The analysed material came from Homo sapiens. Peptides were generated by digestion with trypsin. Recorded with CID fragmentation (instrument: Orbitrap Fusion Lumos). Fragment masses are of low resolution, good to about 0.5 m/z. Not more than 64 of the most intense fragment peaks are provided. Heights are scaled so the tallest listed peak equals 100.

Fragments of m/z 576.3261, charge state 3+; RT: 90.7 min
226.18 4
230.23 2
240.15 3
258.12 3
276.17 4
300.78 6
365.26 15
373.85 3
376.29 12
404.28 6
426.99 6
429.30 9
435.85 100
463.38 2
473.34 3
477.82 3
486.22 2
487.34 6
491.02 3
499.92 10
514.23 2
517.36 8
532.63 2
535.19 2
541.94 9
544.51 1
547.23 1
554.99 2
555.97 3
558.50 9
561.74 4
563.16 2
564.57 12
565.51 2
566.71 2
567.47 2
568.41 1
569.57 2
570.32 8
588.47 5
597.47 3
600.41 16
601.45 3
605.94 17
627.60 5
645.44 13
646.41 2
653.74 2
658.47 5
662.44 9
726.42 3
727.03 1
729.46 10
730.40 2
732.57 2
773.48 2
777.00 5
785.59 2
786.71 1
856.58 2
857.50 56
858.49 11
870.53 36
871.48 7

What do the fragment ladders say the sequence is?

Precursor m/z = 576.3261, charge = 3+, neutral mass = 1725.956 Da.

y fragments, read from the C-terminus, starting with one water and one proton (19.018):
y2 276.17: +257.15 = a gap that may be A + W, or C(+57.02) + P, or E + Q, or R + T (this step gives no order)
y3 404.28: +128.11 = Q
y4 517.36: +113.08 = L/I
y5 588.47: +71.11 = A
y6 645.44: +56.97 = G
y7 773.48: +128.04 = Q
y8 870.53: +97.05 = P
What is left from the last y ion to MH+: 856.43 = an unresolved gap

Series: b; read from: N-terminus; start: a proton (1.007):
b 487.34: +486.33 = a gap that may be A + W, or C(+57.02) + P, or E + Q, or R + T, after taking off the terminal +229.16 (this step gives no order)
b 600.41: +113.07 = L/I
b 729.46: +129.05 = E
b 857.50: +128.04 = Q

Reading, N- to C-terminus: [486.33 Da]LEQPQGALQ[257.15 Da] (unresolved stretches are given as masses). Any L could be I.

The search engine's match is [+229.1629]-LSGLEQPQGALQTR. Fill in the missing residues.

486.33: [+229.1629]-LSG, 486.300 by calculation
257.15: TR, 257.149 by calculation
Whole peptide: calculated 1725.958 Da, measured 1725.956.

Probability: 99%
Annotated peaks: y2 = 276.17 | y3 = 404.28 | y4 = 517.36 | y5 = 588.47 | y6 = 645.44 | y7 = 773.48 | y8 = 870.53 | y8 2+ = 435.85 | y9 2+ = 499.92 | y10 2+ = 564.57 | b3 = 487.34 | b4 = 600.41 | b5 = 729.46 | b5 2+ = 365.26 | b6 = 857.50 | b6 2+ = 429.30 | b7 2+ = 477.82 | b8 2+ = 541.94 | b10 2+ = 605.94 | b11 2+ = 662.44 | b12 2+ = 726.42 | b13 2+ = 777.00 | b4 iso1 = 601.45 | y6 iso1 = 646.41 | b5 iso1 = 730.40 | b6 iso1 = 858.49 | y8 iso1 = 871.48